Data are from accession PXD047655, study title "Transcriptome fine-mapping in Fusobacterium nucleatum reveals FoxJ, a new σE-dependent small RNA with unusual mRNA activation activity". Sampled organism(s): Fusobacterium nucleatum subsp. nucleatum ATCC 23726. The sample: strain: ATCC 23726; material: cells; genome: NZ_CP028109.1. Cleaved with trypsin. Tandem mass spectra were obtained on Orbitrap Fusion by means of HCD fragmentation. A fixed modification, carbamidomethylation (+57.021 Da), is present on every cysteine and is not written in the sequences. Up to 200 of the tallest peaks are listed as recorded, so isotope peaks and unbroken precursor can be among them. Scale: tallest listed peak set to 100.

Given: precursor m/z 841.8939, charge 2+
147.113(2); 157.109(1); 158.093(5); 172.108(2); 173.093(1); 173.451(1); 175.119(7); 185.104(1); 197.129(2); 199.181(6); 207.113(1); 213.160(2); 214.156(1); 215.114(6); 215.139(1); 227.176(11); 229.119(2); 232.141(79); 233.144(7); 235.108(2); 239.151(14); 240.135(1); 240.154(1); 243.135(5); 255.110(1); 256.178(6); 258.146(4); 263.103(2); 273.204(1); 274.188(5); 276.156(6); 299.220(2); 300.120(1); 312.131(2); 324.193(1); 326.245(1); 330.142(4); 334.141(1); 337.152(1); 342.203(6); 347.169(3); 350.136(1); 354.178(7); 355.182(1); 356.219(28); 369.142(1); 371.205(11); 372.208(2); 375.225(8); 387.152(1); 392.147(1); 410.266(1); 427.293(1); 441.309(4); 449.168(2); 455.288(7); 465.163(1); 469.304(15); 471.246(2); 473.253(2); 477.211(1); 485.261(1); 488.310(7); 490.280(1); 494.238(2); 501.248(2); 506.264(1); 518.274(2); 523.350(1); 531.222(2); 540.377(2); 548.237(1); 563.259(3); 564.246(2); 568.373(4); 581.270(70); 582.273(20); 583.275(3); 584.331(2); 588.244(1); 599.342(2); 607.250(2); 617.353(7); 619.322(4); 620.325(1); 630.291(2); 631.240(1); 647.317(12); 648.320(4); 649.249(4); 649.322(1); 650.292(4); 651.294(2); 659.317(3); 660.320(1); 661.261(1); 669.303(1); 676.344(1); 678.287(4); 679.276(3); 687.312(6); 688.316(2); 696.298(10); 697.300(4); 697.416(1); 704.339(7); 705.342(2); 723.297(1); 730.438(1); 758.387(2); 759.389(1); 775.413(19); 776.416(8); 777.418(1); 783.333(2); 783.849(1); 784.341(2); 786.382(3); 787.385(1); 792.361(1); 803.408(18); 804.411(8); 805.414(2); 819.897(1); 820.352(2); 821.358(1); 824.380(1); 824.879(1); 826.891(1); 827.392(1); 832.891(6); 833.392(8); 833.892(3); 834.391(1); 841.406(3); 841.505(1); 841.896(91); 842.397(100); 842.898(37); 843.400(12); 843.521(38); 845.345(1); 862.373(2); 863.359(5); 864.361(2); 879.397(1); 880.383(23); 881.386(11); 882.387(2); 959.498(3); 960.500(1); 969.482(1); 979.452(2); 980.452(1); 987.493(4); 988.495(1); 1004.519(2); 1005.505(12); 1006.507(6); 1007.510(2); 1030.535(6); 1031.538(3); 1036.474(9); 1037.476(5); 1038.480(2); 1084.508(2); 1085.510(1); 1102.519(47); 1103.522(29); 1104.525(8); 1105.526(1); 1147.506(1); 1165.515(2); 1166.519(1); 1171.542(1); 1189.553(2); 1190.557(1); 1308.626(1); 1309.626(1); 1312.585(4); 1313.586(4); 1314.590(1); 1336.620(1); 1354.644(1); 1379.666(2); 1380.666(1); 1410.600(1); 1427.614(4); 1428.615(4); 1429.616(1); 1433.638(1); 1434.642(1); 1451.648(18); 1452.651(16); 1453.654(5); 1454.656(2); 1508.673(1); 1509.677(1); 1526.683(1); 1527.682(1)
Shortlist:
* VRDFEGVPSN[Deamidated]SFDGR	0.99
Chemical formula: C72H107N21O26
Backbone bonds with an ion: 14 of 14
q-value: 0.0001
From protein: Large ribosomal subunit protein uL5 (rplE, Q8RIG8)
Protein positions: 115-129
Taxon: Fusobacterium nucleatum
Interpreted peaks:
157.109,y1-H2O
158.093,y1-NH3
175.119,y1
197.129,internal VP
207.113,internal SF-CO
215.114,y2-NH3
232.141,y2
233.144,y2 iso1
235.108,internal SF
239.151,b2-NH3
240.154,b2-NH3 iso1
256.178,b2
263.103,internal DF
300.120,internal PSN[Deamidated]
330.142,y3-NH3
334.141,internal FEG
347.169,y3
350.136,internal N[Deamidated]SF
354.178,b3-NH3
355.182,b3-NH3 iso1
371.205,b3
372.208,b3 iso1
387.152,internal PSN[Deamidated]S
392.147,internal DFE
449.168,internal DFEG
465.163,internal N[Deamidated]SFD
477.211,y4-NH3
490.280,a4
494.238,y4
501.248,b4-NH3
518.274,b4
563.259,y5-H2O
564.246,y5-NH3
581.270,y5
582.273,y5 iso1
583.275,y5 iso2
619.322,a5
620.325,a5 iso1
630.291,b5-NH3
647.317,b5
648.320,b5 iso1
649.249,internal PSN[Deamidated]SFD
649.322,b5 iso2
676.344,a6
678.287,y6-H2O
679.276,y6-NH3
687.312,b6-NH3
688.316,b6-NH3 iso1
696.298,y6
697.300,y6 iso1
704.339,b6
705.342,b6 iso1
775.413,a7
776.416,a7 iso1
777.418,a7 iso2
783.333,y7
783.849,y14-NH3²⁺
784.341,y7 iso1
786.382,b7-NH3
787.385,b7-NH3 iso1
792.361,y14²⁺
803.408,b7
804.411,b7 iso1
805.414,b7 iso2
832.891,precursor-H2O²⁺
833.392,precursor-H2O²⁺ iso1
833.892,precursor-H2O²⁺ iso2
834.391,precursor-H2O²⁺ iso3
841.896,precursor²⁺
842.397,precursor²⁺ iso1
842.898,precursor²⁺ iso2
843.400,precursor²⁺ iso3
862.373,y8-H2O
863.359,y8-NH3
864.361,y8-NH3 iso1
880.383,y8
881.386,y8 iso1
882.387,y8 iso2
959.498,a9
960.500,a9 iso1
969.482,b9-H2O
979.452,y9
980.452,y9 iso1
987.493,b9
988.495,b9 iso1
1036.474,y10
1037.476,y10 iso1
1038.480,y10 iso2
1084.508,b10-H2O
1085.510,b10-H2O iso1
1102.519,b10
1103.522,b10 iso1
1104.525,b10 iso2
1105.526,b10 iso3
1147.506,y11-H2O
1165.515,y11
1166.519,y11 iso1
1171.542,b11-H2O
1189.553,b11
1190.557,b11 iso1
1308.626,a12
1309.626,a12 iso1
1312.585,y12
1313.586,y12 iso1
1314.590,y12 iso2
1336.620,b12
1427.614,y13
1428.615,y13 iso1
1429.616,y13 iso2
1433.638,b13-H2O
1434.642,b13-H2O iso1
1451.648,b13
1452.651,b13 iso1
1453.654,b13 iso2
1454.656,b13 iso3
1508.673,b14
1509.677,b14 iso1